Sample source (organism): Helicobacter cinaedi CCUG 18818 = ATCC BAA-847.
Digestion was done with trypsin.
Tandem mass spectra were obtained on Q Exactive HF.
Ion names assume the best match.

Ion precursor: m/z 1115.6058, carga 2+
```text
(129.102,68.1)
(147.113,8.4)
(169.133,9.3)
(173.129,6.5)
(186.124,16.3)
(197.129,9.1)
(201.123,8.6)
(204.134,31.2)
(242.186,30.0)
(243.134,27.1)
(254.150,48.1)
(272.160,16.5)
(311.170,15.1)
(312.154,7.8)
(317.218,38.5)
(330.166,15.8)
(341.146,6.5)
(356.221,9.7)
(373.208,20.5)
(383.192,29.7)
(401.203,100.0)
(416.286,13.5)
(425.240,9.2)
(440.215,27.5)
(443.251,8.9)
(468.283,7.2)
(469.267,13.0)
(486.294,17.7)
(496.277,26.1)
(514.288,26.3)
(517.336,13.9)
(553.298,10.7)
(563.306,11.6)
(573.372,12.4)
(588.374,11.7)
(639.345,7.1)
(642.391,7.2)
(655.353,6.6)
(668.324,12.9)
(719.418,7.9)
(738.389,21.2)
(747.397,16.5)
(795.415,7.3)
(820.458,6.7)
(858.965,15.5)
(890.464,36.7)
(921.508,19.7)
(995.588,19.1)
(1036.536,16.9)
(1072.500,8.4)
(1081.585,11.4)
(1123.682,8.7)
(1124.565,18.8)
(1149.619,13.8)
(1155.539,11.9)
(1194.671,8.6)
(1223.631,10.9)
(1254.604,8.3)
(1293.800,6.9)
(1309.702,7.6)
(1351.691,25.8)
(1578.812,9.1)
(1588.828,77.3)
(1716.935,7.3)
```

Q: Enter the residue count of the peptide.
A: Peptide length = 21 residues.

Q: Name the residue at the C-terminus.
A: Lysine (K).

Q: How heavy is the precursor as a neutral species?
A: (m/z − 1.00728) × 2 = 2229.197 Da.

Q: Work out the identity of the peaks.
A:
* 147.113 = y1
* 204.134 = y2
* 317.218 = y3
* 416.286 = y4
* 517.336 = y5
* 588.374 = y6
* 719.418 = y7
* 820.458 = y8
* 921.508 = y9
* 1036.536 = y10
* 1149.619 = y11
* 1588.828 = y15
* 1716.935 = y16
* 858.965 = y16^2
* 272.160 = b3
* 401.203 = b4
* 514.288 = b5
* 1081.585 = b10
* 1194.671 = b11
* 1309.702 = b12
* 655.353 = b12^2
* 129.102 = y1-H2O
* 186.124 = y2-H2O
* 254.150 = b3-H2O
* 383.192 = b4-H2O
* 496.277 = b5-H2O
* 747.397 = b14-H2O^2
* 373.208 = a4
* 486.294 = a5
* 173.129 = internal SI-CO
* 201.123 = internal SI
* 242.186 = internal LK
* 243.134 = internal IE
* 312.154 = internal SIE-H2O
* 330.166 = internal SIE
* 341.146 = internal PEN
* 356.221 = internal IEL
* 440.215 = internal PENV
* 443.251 = internal SIEL
* 468.283 = internal ELKP
* 553.298 = internal PENVI
* 668.324 = internal PENVID

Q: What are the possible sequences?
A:
* ASIELKPENVIDTTMATVLGK [confident, 99%]
Probably co-isolated: NVPVNEGGIGAVSFPMVSDLTK/2 at m/z 1116.07, with b3 311.170, y5 563.306, y8 890.464, y10 1124.565, y11 1223.631, y13 1351.691, y16 1578.812